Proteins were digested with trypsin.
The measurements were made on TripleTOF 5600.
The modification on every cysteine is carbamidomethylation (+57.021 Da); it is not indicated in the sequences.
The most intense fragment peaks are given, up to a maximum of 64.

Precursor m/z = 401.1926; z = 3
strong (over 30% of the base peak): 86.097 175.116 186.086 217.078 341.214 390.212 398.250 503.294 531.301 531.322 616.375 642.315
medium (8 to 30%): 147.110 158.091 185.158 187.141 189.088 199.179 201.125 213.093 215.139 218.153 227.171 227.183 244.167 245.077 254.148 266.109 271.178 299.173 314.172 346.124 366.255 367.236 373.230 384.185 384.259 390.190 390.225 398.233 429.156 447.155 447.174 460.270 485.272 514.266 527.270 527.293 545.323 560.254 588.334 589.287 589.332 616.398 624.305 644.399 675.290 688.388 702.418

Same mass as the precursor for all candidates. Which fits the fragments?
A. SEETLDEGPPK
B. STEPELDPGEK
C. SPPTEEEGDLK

SEETLDEGPPK, choice A. Counting the matched b and y ions gives 11 for A, 2 for B and 1 for C.

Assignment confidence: fairly high, 90%
Peaks accounted for:
ion	m/z
Imm-L/I	86.097
y1	147.110
a2	189.088
b2	217.078
y2	244.167
y3	341.214
b3	346.124
y4	398.233
b4-H2O	429.156
b4	447.174
y5	527.293
b5	560.254
y6-H2O	624.305
y6	642.315
b6	675.290